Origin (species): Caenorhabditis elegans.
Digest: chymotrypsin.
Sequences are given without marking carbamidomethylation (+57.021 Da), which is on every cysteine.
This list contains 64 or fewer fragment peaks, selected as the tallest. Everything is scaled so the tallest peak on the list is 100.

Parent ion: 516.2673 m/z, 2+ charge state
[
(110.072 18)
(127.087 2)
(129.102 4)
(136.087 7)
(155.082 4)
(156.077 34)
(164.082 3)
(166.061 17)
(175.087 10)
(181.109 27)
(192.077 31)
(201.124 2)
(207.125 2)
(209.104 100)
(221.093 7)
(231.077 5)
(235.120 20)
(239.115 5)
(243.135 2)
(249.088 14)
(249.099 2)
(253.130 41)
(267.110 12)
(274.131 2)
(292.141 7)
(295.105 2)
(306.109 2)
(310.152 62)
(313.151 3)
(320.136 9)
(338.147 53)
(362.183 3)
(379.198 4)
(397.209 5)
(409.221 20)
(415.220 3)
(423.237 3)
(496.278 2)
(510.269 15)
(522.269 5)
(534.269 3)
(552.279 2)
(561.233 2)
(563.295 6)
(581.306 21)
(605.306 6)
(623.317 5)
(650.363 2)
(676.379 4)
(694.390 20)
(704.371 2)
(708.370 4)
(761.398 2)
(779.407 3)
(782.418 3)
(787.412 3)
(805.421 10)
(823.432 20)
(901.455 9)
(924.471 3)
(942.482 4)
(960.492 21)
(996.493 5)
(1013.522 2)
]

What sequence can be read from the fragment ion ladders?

In neutral form, the 2+ precursor at m/z 516.2673 has a mass of 1030.520 Da.

y series, read from the C-terminus, starting from water plus a proton (19.018):
y1 156.077: +137.059 = H
y2 253.130: +97.053 = P
y3 310.152: +57.022 = G
y4 409.221: +99.069 = V
y5 510.269: +101.048 = T
y6 581.306: +71.037 = A
y7 694.390: +113.084 = L/I
y8 823.432: +129.042 = E
y9 960.492: +137.060 = H
Subtract the last y ion from the whole peptide (MH+): 71.04 = A

Start at 1.007 (a proton) and follow the b series from the N-terminus:
b2 209.104: +208.097 = possibly A + H
b3 338.147: +129.043 = E
b5 522.269: +184.122 = possibly A + L/I
b6 623.317: +101.048 = T
b? 779.407: +156.090 = possibly R, or G + V
Interval from the last b ion to the full peptide (MH+ less H2O): 234.11 = possibly A + Y, or F + S, or H + P

The matching sequence is AHEIATVGPH, which has a calculated mass of 1030.520 Da. Note that the steps do not separate L from I.

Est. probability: 0.99
Ion assignments: 110.072 [imm(H)] | 127.087 [int(GP-CO)] | 155.082 [int(GP)] | 156.077 [y1] | 181.109 [a2] | 201.124 [int(TV)] | 209.104 [b2] | 235.120 [y2-H2O] | 239.115 [int(HE-CO)] | 243.135 [int(EI)] | 249.099 [int(HE-H2O)] | 253.130 [y2] | 267.110 [int(HE)] | 292.141 [y3-H2O] | 310.152 [y3] | 320.136 [b3-H2O] | 338.147 [b3] | 409.221 [y4] | 415.220 [int(EIAT)] | 510.269 [y5] | 522.269 [b5] | 563.295 [y6-H2O] | 581.306 [y6] | 605.306 [b6-H2O] | 623.317 [b6] | 676.379 [y7-H2O] | 694.390 [y7] | 704.371 [b7-H2O] | 761.398 [b8-H2O] | 779.407 [b8] | 805.421 [y8-H2O] | 823.432 [y8] | 942.482 [y9-H2O] | 960.492 [y9]